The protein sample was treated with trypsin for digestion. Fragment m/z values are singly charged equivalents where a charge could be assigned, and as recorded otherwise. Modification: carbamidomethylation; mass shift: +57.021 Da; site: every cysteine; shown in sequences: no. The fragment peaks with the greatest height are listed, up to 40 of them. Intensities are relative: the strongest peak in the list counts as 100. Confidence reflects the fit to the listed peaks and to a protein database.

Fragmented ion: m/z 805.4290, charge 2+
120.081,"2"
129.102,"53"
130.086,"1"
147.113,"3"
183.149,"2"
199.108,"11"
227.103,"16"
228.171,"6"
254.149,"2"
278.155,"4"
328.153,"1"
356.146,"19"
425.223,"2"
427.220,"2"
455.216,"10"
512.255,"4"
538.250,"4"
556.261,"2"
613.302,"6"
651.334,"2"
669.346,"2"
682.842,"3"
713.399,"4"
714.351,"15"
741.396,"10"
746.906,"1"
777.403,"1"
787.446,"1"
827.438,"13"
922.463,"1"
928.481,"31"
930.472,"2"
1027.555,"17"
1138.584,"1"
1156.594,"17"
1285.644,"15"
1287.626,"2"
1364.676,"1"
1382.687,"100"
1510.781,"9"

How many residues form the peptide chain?
Length: 14 residues.

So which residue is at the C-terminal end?
K, lysine.

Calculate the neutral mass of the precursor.
From (m/z − 1.00728) × 2 we get 1608.843 Da.

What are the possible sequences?
VKPEEVTLTTSFMK
Est. probability: 0.99

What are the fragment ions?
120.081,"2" Imm-F
129.102,"53" y1-18
130.086,"1" y1-17
147.113,"3" y1
183.149,"2" unknown
199.108,"11" int. PE-28
227.103,"16" int. PE
228.171,"6" b2
254.149,"2" unknown
278.155,"4" y2
328.153,"1" unknown
356.146,"19" int. PEE
425.223,"2" y3
427.220,"2" unknown
455.216,"10" int. PEEV
512.255,"4" y4
538.250,"4" unknown
556.261,"2" int. PEEVT
613.302,"6" y5
651.334,"2" unknown
669.346,"2" int. PEEVTL
682.842,"3" y12-18^2
713.399,"4" unknown
714.351,"15" y6
741.396,"10" unknown
746.906,"1" unknown
777.403,"1" unknown
787.446,"1" unknown
827.438,"13" y7
922.463,"1" unknown
928.481,"31" y8
930.472,"2" unknown
1027.555,"17" y9
1138.584,"1" y10-18
1156.594,"17" y10
1285.644,"15" y11
1287.626,"2" unknown
1364.676,"1" y12-18
1382.687,"100" y12
1510.781,"9" y13

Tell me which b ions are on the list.
b2.

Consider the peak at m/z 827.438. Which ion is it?
m/z 827.438 is due to y7, that is, the last 7 residues (LTTSFMK), charge 1+.

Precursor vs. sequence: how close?
A theoretical m/z of 805.4289 puts the error at +0.1 ppm.